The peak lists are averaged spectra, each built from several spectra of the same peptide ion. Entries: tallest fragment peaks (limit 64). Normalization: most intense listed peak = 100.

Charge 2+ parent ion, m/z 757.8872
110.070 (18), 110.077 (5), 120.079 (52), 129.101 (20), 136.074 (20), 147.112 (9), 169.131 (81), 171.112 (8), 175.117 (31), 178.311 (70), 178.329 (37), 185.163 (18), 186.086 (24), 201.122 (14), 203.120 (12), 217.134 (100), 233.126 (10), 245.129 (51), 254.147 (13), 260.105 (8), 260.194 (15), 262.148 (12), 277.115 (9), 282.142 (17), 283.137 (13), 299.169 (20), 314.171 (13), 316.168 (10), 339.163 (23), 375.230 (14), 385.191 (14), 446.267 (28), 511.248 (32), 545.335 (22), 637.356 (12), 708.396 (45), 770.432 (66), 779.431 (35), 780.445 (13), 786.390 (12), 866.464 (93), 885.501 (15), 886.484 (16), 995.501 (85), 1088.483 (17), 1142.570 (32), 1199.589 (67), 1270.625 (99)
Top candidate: LMAGFESAYVALSR
ID confidence: 0.99
Competing matches: n/a
Mods: none; Theoretical neutral mass: 1513.7599 Da; Source protein: Multifunctional conjugation protein TraI (traI, P14565); Protein positions: 1425-1438; Residues whose order the peaks leave open: L1-M2
Interpreted peaks: 217.134 (a2), 1270.625 (y12), 866.464 (y8), 995.501 (y9), 1199.589 (y11), 120.079 (Imm-F), 245.129 (b2), 708.396 (y6), 779.431 (y7), 1142.570 (y10), 175.117 (y1), 446.267 (y4), 545.335 (y5), 136.074 (Imm-Y), 375.230 (y3), 201.122 (internal LS), 780.445 (y7 iso1), 262.148 (y2), 316.168 (b3), 277.115 (internal FE), 260.105 (internal MAG), 171.112 (internal VA)

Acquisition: Sample: Escherichia coli. The experiment used HCD for fragmentation.